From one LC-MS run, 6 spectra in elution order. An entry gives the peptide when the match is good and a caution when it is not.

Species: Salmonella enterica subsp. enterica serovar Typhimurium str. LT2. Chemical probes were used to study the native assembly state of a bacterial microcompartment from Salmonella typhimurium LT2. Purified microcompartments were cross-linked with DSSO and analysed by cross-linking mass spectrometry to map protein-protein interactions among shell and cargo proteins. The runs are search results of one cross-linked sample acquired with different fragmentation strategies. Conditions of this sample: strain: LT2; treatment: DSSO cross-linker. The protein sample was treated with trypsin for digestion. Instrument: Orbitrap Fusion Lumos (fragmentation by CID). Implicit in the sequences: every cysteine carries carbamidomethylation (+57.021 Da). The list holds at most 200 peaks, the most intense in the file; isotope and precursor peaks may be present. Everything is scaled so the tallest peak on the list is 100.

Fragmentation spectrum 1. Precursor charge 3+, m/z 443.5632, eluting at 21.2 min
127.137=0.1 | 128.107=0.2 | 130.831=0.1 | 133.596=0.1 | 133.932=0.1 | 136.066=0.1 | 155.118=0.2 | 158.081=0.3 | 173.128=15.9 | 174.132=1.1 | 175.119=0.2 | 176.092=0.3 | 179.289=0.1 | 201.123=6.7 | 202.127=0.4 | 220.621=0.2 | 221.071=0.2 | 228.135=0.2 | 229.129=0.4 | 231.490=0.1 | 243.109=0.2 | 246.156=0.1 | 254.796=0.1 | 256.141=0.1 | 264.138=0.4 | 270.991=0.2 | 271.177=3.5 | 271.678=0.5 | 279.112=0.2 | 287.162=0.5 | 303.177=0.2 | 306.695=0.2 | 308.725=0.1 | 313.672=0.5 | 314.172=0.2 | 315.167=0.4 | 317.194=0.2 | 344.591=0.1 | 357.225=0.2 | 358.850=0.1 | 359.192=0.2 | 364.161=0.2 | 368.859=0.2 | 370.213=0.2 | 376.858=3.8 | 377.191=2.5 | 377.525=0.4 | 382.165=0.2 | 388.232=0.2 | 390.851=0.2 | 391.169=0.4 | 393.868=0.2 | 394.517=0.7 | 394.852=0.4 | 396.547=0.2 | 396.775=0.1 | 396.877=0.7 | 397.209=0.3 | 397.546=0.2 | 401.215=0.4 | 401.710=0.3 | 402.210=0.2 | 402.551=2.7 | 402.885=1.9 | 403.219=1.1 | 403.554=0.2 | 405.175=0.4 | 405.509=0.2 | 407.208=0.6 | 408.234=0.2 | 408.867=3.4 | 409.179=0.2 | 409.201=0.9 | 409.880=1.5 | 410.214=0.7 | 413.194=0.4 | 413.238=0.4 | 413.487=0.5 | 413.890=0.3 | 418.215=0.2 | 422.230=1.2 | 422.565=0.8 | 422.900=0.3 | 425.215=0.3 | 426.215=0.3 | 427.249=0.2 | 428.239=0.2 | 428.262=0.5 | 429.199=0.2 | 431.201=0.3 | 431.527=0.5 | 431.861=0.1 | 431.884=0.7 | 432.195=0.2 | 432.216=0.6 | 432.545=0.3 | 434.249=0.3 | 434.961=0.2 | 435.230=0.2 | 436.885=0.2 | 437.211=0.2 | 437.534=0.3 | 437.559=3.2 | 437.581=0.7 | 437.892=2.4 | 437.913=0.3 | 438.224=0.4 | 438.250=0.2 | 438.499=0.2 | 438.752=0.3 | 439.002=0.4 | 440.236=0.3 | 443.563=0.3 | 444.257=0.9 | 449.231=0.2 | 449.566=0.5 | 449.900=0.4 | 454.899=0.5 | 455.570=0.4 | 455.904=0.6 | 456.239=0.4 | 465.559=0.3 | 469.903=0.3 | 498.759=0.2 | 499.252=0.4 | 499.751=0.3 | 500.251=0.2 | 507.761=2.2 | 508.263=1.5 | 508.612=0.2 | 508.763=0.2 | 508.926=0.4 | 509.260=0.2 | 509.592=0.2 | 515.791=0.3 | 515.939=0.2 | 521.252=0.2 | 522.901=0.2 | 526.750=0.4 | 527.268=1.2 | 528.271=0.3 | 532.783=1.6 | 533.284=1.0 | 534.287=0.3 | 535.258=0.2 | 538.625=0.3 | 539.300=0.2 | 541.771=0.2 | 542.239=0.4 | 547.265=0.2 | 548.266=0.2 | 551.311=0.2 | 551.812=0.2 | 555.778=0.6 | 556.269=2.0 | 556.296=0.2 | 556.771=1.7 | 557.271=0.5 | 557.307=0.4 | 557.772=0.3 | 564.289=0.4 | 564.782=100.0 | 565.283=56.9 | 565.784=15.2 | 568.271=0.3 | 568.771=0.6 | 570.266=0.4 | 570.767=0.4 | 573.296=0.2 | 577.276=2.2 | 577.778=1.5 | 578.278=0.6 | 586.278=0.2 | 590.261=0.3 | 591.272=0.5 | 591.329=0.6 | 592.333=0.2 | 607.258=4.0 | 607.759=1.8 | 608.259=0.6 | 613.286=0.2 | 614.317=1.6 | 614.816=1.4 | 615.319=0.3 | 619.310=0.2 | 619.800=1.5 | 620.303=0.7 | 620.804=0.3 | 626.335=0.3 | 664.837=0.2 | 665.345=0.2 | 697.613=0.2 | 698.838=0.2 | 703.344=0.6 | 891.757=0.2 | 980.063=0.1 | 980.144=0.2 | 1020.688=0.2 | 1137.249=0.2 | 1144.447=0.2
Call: TVNQM(+15.99)LVSHQR 0.90
Observed mass: 1327.668 Da
Labelled peaks: 173.128 a(2), 174.132 a(2) M+1, 175.119 y(1), 201.123 b(2), 202.127 b(2) M+1, 220.621 y(3)++, 243.109 int. NQ, 264.138 y(4)++, 303.177 y(2), 313.672 y(5)++, 314.172 y(5)++ M+1, 315.167 b(3), 370.213 y(6)++, 376.858 y(9)+++, 377.191 y(9)+++ M+1, 377.525 y(9)+++ M+2, 409.880 y(10)+++, 410.214 y(10)+++ M+1, 422.230 p-CH4SO+++, 422.565 p-CH4SO+++ M+1, 422.900 p-CH4SO+++ M+2, 425.215 b(4)-H2O, 437.559 p-H2O+++, 437.892 p-H2O+++ M+1, 438.224 p-H2O+++ M+2, 440.236 y(3), 443.563 p+++, 498.759 y(8)-H2O++, 499.252 y(8)-NH3++, 499.751 y(8)-NH3++ M+1, 500.251 y(8)-NH3++ M+2, 507.761 y(8)++, 508.263 y(8)++ M+1, 508.763 y(8)++ M+2, 509.260 y(4)-H2O, 527.268 y(4), 528.271 y(4) M+1, 532.783 y(9)-CH4SO++, 533.284 y(9)-CH4SO++ M+1, 555.778 y(9)-H2O++, 556.269 y(9)-NH3++, 556.771 y(9)-NH3++ M+1, 557.271 y(9)-NH3++ M+2, 557.772 y(9)-NH3++ M+3, 564.782 y(9)++, 565.283 y(9)++ M+1, 565.784 y(9)++ M+2, 590.261 b(5), 614.317 y(10)++, 614.816 y(10)++ M+1, 615.319 y(10)++ M+2, 626.335 y(5), 664.837 p++, 665.345 p++ M+1, 703.344 b(6)

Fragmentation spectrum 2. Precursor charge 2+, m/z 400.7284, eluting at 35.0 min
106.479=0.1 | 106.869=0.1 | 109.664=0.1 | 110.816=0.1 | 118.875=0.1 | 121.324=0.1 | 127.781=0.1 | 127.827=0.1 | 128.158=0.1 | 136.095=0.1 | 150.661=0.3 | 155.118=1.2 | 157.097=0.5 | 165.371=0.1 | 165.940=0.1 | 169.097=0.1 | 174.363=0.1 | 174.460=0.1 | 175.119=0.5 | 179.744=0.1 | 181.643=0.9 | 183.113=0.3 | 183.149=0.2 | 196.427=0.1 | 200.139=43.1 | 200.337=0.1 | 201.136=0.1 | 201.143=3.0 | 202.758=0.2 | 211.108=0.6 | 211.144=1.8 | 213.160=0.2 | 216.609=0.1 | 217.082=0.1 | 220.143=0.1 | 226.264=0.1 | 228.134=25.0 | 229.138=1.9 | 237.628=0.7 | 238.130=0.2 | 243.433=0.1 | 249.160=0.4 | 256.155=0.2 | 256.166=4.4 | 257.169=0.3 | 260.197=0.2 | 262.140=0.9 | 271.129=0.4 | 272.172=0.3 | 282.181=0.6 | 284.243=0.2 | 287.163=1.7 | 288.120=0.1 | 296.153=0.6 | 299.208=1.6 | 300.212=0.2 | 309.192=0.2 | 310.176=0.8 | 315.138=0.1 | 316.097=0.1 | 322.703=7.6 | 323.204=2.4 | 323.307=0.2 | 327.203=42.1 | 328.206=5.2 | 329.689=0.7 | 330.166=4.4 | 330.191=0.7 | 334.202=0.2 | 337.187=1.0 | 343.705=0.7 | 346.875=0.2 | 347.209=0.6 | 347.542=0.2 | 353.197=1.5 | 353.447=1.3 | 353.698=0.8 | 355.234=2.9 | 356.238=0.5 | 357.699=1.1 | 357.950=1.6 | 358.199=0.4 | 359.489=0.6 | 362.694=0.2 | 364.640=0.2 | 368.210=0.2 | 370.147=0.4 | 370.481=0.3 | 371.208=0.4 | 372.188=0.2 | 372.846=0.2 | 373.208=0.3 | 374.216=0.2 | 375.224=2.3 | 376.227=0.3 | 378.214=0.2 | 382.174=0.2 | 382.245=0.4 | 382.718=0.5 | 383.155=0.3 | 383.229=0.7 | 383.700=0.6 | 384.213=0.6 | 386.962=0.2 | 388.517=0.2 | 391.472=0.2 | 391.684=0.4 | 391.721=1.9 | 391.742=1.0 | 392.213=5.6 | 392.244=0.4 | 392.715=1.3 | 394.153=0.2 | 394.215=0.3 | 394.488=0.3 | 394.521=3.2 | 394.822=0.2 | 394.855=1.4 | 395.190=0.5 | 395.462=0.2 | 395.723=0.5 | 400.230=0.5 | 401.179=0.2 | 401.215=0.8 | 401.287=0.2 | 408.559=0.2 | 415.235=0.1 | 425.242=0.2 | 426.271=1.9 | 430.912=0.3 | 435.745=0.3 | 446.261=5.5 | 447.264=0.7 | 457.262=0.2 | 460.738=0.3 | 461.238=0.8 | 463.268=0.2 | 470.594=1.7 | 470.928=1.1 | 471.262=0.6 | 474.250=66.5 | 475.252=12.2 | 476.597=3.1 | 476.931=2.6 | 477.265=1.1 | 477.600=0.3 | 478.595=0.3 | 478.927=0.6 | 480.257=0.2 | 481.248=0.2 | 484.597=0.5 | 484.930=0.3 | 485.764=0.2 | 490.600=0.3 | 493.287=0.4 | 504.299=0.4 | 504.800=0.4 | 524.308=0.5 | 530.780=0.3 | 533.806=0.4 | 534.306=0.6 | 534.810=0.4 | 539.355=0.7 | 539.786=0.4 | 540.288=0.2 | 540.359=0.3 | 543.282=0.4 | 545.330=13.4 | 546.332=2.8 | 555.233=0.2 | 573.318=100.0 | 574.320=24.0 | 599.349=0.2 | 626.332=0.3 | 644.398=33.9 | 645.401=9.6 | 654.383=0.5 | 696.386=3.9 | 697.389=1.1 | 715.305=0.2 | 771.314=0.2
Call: no reliable match
Observed mass: 799.442 Da

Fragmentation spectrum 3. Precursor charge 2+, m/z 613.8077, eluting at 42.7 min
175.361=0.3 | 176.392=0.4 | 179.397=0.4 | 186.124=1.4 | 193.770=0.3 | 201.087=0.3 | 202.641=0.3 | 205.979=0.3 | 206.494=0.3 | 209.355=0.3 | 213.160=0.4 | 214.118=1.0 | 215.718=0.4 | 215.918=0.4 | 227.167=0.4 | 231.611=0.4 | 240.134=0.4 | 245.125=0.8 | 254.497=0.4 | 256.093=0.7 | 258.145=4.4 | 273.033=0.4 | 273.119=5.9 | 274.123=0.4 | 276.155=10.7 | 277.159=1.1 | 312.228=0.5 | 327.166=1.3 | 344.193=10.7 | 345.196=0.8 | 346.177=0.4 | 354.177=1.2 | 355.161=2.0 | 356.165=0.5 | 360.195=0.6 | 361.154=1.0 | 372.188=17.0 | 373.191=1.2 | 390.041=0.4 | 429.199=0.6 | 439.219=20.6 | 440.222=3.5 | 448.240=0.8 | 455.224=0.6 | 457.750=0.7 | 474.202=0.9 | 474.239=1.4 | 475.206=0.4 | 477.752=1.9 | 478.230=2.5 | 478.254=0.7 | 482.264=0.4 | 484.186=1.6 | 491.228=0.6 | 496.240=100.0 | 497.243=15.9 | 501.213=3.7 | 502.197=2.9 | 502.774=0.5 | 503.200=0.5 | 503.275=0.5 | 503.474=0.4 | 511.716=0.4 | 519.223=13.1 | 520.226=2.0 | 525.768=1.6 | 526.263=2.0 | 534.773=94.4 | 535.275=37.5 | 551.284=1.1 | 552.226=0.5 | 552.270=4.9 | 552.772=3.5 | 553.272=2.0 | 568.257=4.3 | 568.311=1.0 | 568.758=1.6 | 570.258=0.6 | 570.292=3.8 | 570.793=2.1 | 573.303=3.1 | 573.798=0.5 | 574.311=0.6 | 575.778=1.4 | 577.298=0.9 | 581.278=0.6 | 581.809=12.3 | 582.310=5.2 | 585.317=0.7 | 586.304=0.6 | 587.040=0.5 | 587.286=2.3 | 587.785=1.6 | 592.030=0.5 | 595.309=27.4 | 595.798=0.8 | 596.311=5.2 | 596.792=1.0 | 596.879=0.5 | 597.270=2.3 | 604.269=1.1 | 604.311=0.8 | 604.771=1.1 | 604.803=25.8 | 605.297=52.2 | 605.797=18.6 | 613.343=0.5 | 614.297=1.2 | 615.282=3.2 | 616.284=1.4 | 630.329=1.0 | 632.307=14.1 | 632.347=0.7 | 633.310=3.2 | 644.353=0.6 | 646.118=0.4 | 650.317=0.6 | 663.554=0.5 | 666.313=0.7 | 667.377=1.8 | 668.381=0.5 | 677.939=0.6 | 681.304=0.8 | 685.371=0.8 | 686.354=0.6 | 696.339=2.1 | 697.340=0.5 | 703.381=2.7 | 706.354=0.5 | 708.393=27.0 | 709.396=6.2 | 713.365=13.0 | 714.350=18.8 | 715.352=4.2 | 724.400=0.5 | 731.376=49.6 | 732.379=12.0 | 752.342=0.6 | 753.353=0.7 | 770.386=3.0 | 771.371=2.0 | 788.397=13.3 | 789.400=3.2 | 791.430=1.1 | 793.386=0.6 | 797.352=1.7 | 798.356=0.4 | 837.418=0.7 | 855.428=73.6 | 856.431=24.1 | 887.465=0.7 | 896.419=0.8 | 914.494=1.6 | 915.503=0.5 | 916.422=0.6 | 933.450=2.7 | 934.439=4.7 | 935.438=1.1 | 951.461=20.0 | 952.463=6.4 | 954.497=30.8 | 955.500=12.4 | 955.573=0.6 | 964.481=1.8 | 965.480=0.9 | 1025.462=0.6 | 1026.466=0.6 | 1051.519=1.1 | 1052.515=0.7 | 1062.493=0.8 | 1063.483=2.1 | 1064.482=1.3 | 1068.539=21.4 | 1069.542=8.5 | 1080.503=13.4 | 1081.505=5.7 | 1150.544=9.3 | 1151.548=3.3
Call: SANVM(+15.99)LVGYEK 0.99
Observed mass: 1225.601 Da
Labelled peaks: 186.124 int. NV-CO, 213.160 int. LV, 214.118 int. NV, 245.125 a(3), 256.093 b(3)-NH3, 258.145 y(2)-H2O, 273.119 b(3), 274.123 b(3) M+1, 276.155 y(2), 277.159 y(2) M+1, 344.193 a(4), 345.196 a(4) M+1, 354.177 b(4)-H2O, 355.161 b(4)-NH3, 356.165 b(4)-NH3 M+1, 360.195 int. VM(+15.99)L, 361.154 int. NVM(+15.99), 372.188 b(4), 373.191 b(4) M+1, 439.219 y(3), 440.222 y(3) M+1, 455.224 b(5)-CH4SO, 474.239 int. NVM(+15.99)L, 477.752 y(8)++, 478.230 y(4)-H2O, 478.254 y(8)++ M+1, 491.228 a(5), 496.240 y(4), 497.243 y(4) M+1, 501.213 b(5)-H2O, 502.197 b(5)-NH3, 502.774 y(9)-CH4SO++, 503.200 b(5)-NH3 M+1, 503.275 y(9)-CH4SO++ M+1, 519.223 b(5), 520.226 b(5) M+1, 525.768 y(9)-H2O++, 526.263 y(9)-NH3++, 534.773 y(9)++, 535.275 y(9)++ M+1, 568.311 b(6)-CH4SO, 570.292 y(10)++, 570.793 y(10)++ M+1, 577.298 y(5)-H2O, 581.809 p-CH4SO++, 582.310 p-CH4SO++ M+1, 595.309 y(5), 596.311 y(5) M+1, 604.311 a(6), 604.803 p-H2O++, 605.297 p-NH3++, 605.797 p-NH3++ M+1, 632.307 b(6), 633.310 b(6) M+1, 667.377 b(7)-CH4SO, 668.381 b(7)-CH4SO M+1, 703.381 a(7), 708.393 y(6), 709.396 y(6) M+1, 713.365 b(7)-H2O, 714.350 b(7)-NH3, 715.352 b(7)-NH3 M+1, 724.400 b(8)-CH4SO, 731.376 b(7), 732.379 b(7) M+1, 770.386 b(8)-H2O, 771.371 b(8)-NH3, 788.397 b(8), 789.400 b(8) M+1, 791.430 y(7)-CH4SO, 837.418 y(7)-H2O, 855.428 y(7), 856.431 y(7) M+1, 887.465 b(9)-CH4SO, 933.450 b(9)-H2O, 934.439 b(9)-NH3, 935.438 b(9)-NH3 M+1, 951.461 b(9), 952.463 b(9) M+1, 954.497 y(8), 955.500 y(8) M+1, 1051.519 y(9)-NH3, 1052.515 a(10), 1062.493 b(10)-H2O, 1063.483 b(10)-NH3, 1064.482 b(10)-NH3 M+1, 1068.539 y(9), 1069.542 y(9) M+1, 1080.503 b(10), 1081.505 b(10) M+1

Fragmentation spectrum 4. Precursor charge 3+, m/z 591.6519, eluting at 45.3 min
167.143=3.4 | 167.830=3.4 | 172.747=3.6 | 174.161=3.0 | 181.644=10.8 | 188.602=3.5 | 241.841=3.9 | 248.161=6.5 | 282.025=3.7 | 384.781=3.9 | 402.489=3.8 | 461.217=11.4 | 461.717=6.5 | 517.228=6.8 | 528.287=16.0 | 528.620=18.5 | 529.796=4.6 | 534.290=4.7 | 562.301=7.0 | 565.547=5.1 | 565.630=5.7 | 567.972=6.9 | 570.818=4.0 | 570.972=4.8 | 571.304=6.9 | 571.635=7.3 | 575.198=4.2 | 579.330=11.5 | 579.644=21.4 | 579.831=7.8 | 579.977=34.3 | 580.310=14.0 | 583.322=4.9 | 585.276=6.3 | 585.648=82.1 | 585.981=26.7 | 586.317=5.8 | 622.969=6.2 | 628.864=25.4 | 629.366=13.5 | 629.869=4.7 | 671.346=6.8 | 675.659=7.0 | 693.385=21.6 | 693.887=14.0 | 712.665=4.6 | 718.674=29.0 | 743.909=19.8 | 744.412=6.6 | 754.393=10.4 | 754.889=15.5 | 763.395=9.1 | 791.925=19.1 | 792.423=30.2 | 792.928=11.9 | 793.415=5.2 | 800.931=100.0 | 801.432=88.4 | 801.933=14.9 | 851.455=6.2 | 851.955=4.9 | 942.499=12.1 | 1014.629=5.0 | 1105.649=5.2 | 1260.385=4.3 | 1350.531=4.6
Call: ATNTEVVSIELPRDTK 0.99
Observed mass: 1771.934 Da
Labelled peaks: 248.161 y(2), 517.228 b(5), 529.796 y(9)++, 534.290 y(14)+++, 567.972 y(15)+++, 570.818 y(10)-NH3++, 579.330 y(10)++, 579.831 y(10)++ M+1, 585.648 p-H2O+++, 585.981 p-H2O+++ M+1, 586.317 p-H2O+++ M+2, 628.864 y(11)++, 629.366 y(11)++ M+1, 629.869 y(11)++ M+2, 693.385 y(12)++, 693.887 y(12)++ M+1, 743.909 y(13)++, 744.412 y(13)++ M+1, 754.393 b(14)-H2O++, 754.889 b(14)-NH3++, 763.395 b(14)++, 791.925 y(14)-H2O++, 792.423 y(14)-NH3++, 792.928 y(14)-NH3++ M+1, 800.931 y(14)++, 801.432 y(14)++ M+1, 801.933 y(14)++ M+2, 851.455 y(15)++, 851.955 y(15)++ M+1

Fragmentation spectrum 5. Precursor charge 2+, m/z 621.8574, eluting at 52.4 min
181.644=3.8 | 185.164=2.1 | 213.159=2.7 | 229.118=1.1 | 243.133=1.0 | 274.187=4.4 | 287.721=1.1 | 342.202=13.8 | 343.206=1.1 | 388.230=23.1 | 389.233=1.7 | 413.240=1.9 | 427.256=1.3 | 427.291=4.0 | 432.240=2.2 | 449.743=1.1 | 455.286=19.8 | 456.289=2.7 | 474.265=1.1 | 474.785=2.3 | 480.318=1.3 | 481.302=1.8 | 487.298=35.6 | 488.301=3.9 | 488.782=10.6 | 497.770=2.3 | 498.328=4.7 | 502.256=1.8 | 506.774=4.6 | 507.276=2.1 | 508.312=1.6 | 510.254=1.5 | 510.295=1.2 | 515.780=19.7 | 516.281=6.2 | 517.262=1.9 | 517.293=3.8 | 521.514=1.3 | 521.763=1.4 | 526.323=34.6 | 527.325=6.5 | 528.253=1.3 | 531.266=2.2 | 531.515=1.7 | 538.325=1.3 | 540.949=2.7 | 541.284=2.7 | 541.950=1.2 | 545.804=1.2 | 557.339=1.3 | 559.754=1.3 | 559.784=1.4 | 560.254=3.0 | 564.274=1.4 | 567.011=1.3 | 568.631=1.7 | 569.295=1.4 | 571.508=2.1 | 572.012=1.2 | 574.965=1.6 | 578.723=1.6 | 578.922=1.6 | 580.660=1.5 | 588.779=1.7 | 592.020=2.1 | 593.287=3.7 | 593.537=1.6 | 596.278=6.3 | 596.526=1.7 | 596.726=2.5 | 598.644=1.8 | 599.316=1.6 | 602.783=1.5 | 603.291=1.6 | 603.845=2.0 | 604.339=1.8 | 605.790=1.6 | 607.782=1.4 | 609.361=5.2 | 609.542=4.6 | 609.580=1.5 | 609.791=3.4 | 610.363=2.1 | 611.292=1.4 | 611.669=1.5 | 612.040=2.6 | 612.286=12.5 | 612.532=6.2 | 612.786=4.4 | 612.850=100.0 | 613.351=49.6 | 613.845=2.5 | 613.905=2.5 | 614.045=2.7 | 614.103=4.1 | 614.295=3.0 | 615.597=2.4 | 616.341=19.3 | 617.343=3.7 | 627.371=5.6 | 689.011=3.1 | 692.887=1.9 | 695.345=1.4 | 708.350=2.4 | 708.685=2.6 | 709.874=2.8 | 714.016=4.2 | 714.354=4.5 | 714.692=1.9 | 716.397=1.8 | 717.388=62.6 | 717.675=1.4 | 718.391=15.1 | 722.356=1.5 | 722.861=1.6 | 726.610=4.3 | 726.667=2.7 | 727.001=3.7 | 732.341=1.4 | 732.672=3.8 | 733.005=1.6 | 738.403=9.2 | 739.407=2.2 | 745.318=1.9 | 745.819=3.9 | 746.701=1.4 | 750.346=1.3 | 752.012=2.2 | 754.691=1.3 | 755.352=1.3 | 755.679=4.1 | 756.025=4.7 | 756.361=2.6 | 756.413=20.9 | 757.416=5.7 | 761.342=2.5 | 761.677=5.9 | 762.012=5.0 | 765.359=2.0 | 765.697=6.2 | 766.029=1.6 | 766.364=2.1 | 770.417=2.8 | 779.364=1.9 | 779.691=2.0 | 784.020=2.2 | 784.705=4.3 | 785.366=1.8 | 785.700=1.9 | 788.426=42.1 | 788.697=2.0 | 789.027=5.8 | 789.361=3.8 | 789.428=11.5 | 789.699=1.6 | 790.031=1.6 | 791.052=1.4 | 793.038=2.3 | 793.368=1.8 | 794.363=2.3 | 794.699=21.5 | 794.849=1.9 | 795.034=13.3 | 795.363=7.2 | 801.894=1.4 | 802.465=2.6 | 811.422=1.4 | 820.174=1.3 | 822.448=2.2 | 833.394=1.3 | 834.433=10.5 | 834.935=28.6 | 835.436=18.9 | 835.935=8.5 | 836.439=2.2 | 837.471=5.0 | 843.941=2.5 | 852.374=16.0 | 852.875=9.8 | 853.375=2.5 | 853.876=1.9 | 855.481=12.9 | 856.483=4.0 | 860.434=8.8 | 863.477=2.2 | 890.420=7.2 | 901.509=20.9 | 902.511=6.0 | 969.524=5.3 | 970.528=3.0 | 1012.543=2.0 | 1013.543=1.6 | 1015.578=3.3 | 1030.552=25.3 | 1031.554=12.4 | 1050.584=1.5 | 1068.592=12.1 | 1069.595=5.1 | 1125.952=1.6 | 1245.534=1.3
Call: LVELATEVNVR 0.99
Observed mass: 1241.700 Da
Labelled peaks: 185.164 a(2), 213.159 b(2), 229.118 int. VE, 243.133 int. EL, 274.187 y(2), 342.202 b(3), 343.206 b(3) M+1, 388.230 y(3), 389.233 y(3) M+1, 413.240 int. VELA, 427.291 a(4), 455.286 b(4), 456.289 b(4) M+1, 487.298 y(4), 488.301 y(4) M+1, 498.328 a(5), 506.774 y(9)-H2O++, 507.276 y(9)-H2O++ M+1, 508.312 b(5)-H2O, 515.780 y(9)++, 516.281 y(9)++ M+1, 526.323 b(5), 527.325 b(5) M+1, 599.316 y(5)-NH3, 609.361 b(6)-H2O, 612.850 p-H2O++, 613.351 p-H2O++ M+1, 616.341 y(5), 617.343 y(5) M+1, 627.371 b(6), 717.388 y(6), 718.391 y(6) M+1, 738.403 b(7)-H2O, 739.407 b(7)-H2O M+1, 756.413 b(7), 757.416 b(7) M+1, 770.417 y(7)-H2O, 788.426 y(7), 837.471 b(8)-H2O, 855.481 b(8), 856.483 b(8) M+1, 901.509 y(8), 902.511 y(8) M+1, 969.524 b(9), 970.528 b(9) M+1, 1012.543 y(9)-H2O, 1013.543 y(9)-H2O M+1, 1030.552 y(9), 1031.554 y(9) M+1, 1050.584 b(10)-H2O, 1068.592 b(10), 1069.595 b(10) M+1

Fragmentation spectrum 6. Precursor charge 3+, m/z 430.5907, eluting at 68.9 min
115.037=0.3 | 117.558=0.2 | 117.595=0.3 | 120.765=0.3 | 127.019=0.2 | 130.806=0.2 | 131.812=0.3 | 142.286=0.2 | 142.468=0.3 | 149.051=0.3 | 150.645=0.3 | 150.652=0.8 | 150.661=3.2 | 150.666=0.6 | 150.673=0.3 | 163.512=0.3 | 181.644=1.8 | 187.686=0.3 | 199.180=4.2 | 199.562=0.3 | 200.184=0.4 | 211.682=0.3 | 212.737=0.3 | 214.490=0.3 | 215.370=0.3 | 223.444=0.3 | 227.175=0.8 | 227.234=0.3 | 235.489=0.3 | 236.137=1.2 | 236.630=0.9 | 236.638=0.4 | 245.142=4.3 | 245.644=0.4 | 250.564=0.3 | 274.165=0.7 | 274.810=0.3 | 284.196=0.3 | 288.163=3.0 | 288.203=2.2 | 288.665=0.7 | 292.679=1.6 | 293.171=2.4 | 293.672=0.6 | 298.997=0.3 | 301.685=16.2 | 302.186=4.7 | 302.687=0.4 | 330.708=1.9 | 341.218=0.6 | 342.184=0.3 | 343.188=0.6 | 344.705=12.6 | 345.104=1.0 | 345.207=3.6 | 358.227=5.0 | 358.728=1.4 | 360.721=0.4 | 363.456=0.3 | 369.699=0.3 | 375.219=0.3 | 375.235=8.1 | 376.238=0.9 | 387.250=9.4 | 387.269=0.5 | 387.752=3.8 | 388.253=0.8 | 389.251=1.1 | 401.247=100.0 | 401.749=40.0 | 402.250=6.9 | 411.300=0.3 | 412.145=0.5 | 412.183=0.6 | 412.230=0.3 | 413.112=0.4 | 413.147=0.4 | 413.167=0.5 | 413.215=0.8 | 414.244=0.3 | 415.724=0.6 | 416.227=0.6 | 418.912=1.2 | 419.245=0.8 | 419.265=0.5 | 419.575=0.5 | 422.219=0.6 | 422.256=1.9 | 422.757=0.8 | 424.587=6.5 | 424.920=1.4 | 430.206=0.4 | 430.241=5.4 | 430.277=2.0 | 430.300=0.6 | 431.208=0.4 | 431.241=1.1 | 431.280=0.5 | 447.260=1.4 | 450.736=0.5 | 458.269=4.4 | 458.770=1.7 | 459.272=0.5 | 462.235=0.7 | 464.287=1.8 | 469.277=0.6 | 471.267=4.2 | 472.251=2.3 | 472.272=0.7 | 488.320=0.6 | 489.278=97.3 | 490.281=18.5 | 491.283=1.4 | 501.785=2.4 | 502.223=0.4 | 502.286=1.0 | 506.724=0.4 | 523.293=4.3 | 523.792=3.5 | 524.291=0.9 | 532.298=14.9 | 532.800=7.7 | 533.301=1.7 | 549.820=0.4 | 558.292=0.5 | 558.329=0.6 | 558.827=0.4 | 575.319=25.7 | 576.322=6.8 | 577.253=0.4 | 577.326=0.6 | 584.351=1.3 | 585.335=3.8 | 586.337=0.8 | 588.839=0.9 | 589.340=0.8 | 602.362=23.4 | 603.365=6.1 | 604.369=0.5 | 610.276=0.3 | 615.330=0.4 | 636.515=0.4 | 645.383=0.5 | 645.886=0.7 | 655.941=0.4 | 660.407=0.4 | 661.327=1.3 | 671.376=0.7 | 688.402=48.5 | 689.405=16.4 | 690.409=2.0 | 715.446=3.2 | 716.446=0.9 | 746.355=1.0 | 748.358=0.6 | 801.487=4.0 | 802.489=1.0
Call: LLGYQIINSLR 0.99
Observed mass: 1288.750 Da
Labelled peaks: 199.180 a(2), 200.184 a(2) M+1, 227.175 b(2), 236.137 y(4)-H2O++, 236.630 y(4)-NH3++, 236.638 y(4)-H2O++ M+1, 245.142 y(4)++, 245.644 y(4)++ M+1, 284.196 b(3), 288.203 y(2), 292.679 y(5)-H2O++, 293.171 y(5)-NH3++, 293.672 y(5)-NH3++ M+1, 301.685 y(5)++, 302.186 y(5)++ M+1, 302.687 y(5)++ M+2, 341.218 int. IIN, 358.227 y(6)++, 358.728 y(6)++ M+1, 375.235 y(3), 376.238 y(3) M+1, 419.265 a(4), 422.256 y(7)++, 422.757 y(7)++ M+1, 424.587 p-H2O+++, 424.920 p-H2O+++ M+1, 447.260 b(4), 462.235 int. LGYQ, 469.277 int. QIIN, 471.267 y(4)-H2O, 472.251 y(4)-NH3, 472.272 y(4)-H2O M+1, 489.278 y(4), 490.281 y(4) M+1, 491.283 y(4) M+2, 523.293 y(9)-H2O++, 523.792 y(9)-H2O++ M+1, 524.291 y(9)-H2O++ M+2, 532.298 y(9)++, 532.800 y(9)++ M+1, 533.301 y(9)++ M+2, 558.292 b(5)-NH3, 575.319 b(5), 576.322 b(5) M+1, 577.326 b(5) M+2, 584.351 y(5)-H2O, 585.335 y(5)-NH3, 586.337 y(5)-NH3 M+1, 588.839 y(10)++, 589.340 y(10)++ M+1, 602.362 y(5), 603.365 y(5) M+1, 604.369 y(5) M+2, 645.383 p++, 645.886 p++ M+1, 660.407 a(6), 671.376 b(6)-NH3, 688.402 b(6), 689.405 b(6) M+1, 690.409 b(6) M+2, 715.446 y(6), 716.446 y(6) M+1, 801.487 b(7), 802.489 b(7) M+1